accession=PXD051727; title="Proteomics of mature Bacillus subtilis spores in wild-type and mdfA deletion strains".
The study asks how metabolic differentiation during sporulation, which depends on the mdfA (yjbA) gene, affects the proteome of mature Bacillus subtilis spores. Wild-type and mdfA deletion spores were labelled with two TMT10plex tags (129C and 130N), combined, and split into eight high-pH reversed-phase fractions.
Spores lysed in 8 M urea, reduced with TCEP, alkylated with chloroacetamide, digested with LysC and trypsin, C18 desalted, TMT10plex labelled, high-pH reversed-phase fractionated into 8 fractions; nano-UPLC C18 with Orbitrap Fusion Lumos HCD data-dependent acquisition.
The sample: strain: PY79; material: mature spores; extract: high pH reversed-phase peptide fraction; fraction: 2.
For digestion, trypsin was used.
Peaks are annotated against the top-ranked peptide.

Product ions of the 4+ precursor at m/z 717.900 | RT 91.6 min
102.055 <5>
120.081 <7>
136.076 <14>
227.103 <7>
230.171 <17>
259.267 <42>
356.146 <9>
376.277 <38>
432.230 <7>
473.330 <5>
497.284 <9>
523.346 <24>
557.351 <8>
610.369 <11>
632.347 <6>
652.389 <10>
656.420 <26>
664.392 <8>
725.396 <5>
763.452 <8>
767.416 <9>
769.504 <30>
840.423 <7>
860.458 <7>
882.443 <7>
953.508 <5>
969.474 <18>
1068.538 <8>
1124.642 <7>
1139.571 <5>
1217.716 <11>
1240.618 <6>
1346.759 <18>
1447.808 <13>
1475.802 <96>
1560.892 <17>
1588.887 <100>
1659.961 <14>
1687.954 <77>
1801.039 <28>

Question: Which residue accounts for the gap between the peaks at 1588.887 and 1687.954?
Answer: Gap 99.067: valine (V), residue mass 99.068.

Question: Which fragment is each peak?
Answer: 102.055 = E immonium | 120.081 = F immonium | 230.171 = whole tag | 376.277 = y1 | 432.230 = b2 | 523.346 = y2 | 632.347 = b4 | 652.389 = y3 | 767.416 = y4 | 860.458 = b6 | 882.443 = y5 | 969.474 = y6 | 1068.538 = y7 | 1217.716 = b7 | 1346.759 = b8 | 1447.808 = a9 | 1475.802 = b9 | 1560.892 = a10 | 1588.887 = b10 | 1659.961 = a11 | 1687.954 = b11 | 1801.039 = b12

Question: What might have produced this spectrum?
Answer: [+229.1629]-SDISLDK[+229.1629]EELVLVSDDEFK[+229.1629]
Chance of being right: 0.99

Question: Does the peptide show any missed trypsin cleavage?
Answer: 1 in total, after K7.